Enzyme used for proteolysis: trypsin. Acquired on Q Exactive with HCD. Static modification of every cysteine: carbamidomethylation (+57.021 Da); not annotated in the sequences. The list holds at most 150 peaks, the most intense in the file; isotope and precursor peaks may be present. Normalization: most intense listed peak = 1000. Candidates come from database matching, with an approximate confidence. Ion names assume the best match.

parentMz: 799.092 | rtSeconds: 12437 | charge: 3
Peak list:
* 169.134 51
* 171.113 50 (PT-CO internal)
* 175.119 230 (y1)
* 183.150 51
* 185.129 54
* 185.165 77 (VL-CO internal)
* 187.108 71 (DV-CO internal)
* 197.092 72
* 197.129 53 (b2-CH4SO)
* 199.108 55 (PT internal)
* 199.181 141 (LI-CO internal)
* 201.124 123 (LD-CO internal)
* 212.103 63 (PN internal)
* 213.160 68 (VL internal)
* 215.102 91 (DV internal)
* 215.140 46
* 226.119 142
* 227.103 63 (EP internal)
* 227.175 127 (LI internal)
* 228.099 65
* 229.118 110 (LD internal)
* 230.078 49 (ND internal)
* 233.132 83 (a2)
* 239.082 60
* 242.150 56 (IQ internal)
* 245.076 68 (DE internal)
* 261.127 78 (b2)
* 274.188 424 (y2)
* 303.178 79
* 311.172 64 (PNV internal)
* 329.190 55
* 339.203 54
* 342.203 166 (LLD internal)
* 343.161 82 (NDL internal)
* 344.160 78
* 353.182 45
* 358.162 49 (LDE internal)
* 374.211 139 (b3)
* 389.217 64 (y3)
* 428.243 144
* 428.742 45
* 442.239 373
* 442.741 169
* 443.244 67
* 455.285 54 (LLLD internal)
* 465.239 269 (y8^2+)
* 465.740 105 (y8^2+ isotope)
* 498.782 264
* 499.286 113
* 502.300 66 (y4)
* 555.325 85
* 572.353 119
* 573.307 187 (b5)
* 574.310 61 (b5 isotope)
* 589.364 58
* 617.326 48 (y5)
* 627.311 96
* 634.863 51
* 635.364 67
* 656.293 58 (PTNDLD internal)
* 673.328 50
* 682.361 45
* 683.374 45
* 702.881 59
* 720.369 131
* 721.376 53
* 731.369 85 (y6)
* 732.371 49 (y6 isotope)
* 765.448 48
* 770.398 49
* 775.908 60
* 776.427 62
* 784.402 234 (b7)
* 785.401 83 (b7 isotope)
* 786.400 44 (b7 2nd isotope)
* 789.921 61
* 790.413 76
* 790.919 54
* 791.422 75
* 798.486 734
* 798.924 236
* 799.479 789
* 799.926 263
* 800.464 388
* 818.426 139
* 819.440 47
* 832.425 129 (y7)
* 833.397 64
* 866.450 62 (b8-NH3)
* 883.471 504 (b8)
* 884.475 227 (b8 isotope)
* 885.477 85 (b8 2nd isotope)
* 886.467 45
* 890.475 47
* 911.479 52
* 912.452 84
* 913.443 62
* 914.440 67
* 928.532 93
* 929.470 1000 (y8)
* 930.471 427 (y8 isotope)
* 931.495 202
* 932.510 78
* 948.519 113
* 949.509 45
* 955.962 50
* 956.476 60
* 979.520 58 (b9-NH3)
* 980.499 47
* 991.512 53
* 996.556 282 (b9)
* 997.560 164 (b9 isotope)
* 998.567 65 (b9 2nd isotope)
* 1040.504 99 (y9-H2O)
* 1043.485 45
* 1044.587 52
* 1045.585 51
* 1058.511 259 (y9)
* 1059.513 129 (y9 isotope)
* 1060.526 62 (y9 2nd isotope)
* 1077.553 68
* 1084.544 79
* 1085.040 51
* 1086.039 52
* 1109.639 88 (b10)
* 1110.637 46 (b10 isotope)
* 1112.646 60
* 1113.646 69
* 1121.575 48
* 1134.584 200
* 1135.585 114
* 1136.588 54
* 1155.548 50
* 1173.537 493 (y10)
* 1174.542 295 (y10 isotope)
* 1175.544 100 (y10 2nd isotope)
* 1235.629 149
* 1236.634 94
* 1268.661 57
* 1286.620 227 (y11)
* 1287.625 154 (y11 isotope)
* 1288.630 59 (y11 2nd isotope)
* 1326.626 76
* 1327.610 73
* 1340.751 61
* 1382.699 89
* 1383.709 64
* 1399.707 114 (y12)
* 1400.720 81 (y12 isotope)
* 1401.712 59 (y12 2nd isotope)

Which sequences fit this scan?
M[Oxidation]LIQAPNVLLLDEPTNDLDVR
Estimated probability: 0.99

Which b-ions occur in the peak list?
b2, b3, b5, b7, b8, b9 and b10.

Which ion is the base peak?
It is y8 at m/z 929.470: the last 8 residues (PTNDLDVR), charge 1+.

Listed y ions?
y1, y2, y3, y4, y5, y6, y7, y8, y9, y10, y11 and y12.

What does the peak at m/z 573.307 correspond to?
Ion b5 is the peak at m/z 573.307: the first 5 residues (MLIQA), charge 1+.